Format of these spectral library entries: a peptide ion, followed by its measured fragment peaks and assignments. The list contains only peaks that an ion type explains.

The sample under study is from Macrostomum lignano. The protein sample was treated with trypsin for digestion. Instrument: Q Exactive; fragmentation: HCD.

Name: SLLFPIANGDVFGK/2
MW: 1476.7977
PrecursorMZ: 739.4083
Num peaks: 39
120.0812 29 imm(F)
129.1026 5 y1-H2O
130.0868 2 y1-NH3
147.1131 2 y1
173.1288 47 a2
183.1496 20 int. PI-CO
185.1284 1 int. IA
186.1240 1 y2-H2O
201.1237 100 b2
204.1347 9 y2
211.1445 9 int. PI
217.1343 5 int. FP-CO
233.1651 11 int. LF-CO
245.1287 4 int. FP
261.1599 2 int. LF
282.1818 6 int. PIA
287.0984 2 int. NGD
296.1981 1 b3-H2O
314.2075 53 b3
351.2029 14 y3
358.2125 2 int. LFP
396.2238 2 int. PIAN
419.1920 1 int. GDVF
450.2730 9 y4
500.7574 1 y10-NH3++
509.2735 15 y10++
568.2736 16 int. PIANGD
582.8062 2 y11++
622.3193 8 y6
639.3457 2 y12++
719.3373 1 y7-NH3
736.3602 10 y7
807.4015 26 y8
920.4833 9 y9
999.5263 2 y10-H2O
1000.5075 1 y10-NH3
1017.5380 58 y10
1164.6096 10 y11
1277.6859 1 y12
Reliability: 99%

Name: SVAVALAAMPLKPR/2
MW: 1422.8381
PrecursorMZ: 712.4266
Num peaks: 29
143.1181 19 int. VA-CO
157.1336 8 int. AL-CO
159.1130 37 a2
171.1130 22 int. VA
175.1191 32 y1
183.1492 8 int. PL-CO
185.1285 8 int. AL
187.1078 63 b2
211.1442 8 int. PL
240.1347 10 b3-H2O
242.1502 23 int. AVA
258.1451 100 b3
272.1723 28 y2
329.2173 12 a4
339.2035 12 b4-H2O
339.2388 14 int. PLK
355.2336 8 int. AVAL
357.2133 26 b4
410.2398 27 b5-H2O
428.2504 25 b5
523.3232 10 b6-H2O
610.4039 51 y5
741.4451 35 y6
812.4822 63 y7
883.5193 83 y8
996.6041 63 y9
1067.6412 76 y10
1166.7056 14 y11
1237.7401 13 y12
Reliability: 99%

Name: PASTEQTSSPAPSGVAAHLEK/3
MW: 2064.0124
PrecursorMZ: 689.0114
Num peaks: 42
101.0713 9 imm(Q)
110.0715 13 imm(H)
129.1023 50 y1-H2O
130.0863 8 y1-NH3
141.1021 47 a2
147.1127 17 y1
157.0971 29 int. GV
169.0971 46 b2
185.0920 35 int. SP
224.1026 11 int. PSG-H2O
240.0975 8 int. EQ-H2O
242.1133 13 int. PSG
251.1502 8 int. HL
256.1288 22 b3
258.1081 10 int. EQ
258.1447 10 y2-H2O
276.1547 10 y2
341.1456 7 int. TEQ-H2O
341.1813 10 int. PSGV
357.1763 9 b4
359.1560 7 int. TEQ
389.2384 9 y3
486.2186 20 b5
495.7713 8 y10-H2O++
504.7766 85 y10++
526.2976 24 y4
597.3345 20 y5
614.2764 23 b6
668.3723 37 y6
697.3155 12 b7-H2O
715.3240 12 b7
767.4401 9 y7
784.3453 11 b8-H2O
824.4608 35 y8
871.3781 33 b9-H2O
889.3892 17 b9
911.4930 43 y9
990.5369 8 y10-H2O
1008.5463 100 y10
1057.4771 11 b11
1079.5841 11 y11
1176.6354 23 y12
Reliability: 99%